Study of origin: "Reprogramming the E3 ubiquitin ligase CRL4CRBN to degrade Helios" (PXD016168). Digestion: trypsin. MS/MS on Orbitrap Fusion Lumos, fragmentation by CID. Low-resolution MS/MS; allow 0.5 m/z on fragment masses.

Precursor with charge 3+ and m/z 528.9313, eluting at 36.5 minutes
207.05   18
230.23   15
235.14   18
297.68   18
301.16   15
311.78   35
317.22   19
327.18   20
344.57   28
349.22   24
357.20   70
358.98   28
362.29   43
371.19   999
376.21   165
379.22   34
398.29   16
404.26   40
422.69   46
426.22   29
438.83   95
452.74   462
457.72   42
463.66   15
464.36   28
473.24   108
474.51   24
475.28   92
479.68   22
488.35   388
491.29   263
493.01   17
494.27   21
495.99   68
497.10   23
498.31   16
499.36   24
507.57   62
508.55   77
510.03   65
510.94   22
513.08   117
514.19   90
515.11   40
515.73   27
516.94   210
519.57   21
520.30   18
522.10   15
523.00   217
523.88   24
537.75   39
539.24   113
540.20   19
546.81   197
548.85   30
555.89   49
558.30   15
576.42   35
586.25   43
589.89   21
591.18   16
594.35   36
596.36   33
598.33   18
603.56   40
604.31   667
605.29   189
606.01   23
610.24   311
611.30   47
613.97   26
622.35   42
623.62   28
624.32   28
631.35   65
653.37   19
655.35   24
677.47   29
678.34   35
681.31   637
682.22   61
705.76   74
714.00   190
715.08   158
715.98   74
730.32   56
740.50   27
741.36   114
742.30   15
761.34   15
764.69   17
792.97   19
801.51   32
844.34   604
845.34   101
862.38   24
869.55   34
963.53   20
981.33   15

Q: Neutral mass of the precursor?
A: Taking the proton mass 1.00728 off the m/z and then multiplying by 3 gives 1583.772 Da.

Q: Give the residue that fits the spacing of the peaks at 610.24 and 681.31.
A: Taking the difference yields 71.07, in agreement with alanine (A), residue mass 71.04.

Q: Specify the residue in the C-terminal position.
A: Residue: arginine (R).

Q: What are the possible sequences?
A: [+229.1629]-SSSLHYAAC[+57.0215]FGR
Conf.: high
Could also be: nothing close

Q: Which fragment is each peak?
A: 379.22 y3; 539.24 y4; 610.24 y5; 681.31 y6; 844.34 y7; 422.69 y7^2; 404.26 b2; 604.31 b4; 741.36 b5; 371.19 b5^2; 452.74 b6^2; 488.35 b7^2; 705.76 b11^2; 473.24 b3-H2O; 376.21 a2; 491.29 y8^2 or b3; 523.00 parent-H2O^3; 540.20 y4+i; 605.29 b4+i; 611.30 y5+i; 682.22 y6+i; 742.30 b5+i; 845.34 y7+i

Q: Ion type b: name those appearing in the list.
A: b2, b4, b5, b6, b7 and b11.

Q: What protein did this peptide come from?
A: E3 ubiquitin-protein ligase HECTD1 (HECTD1, Q9ULT8), residues 428 to 439.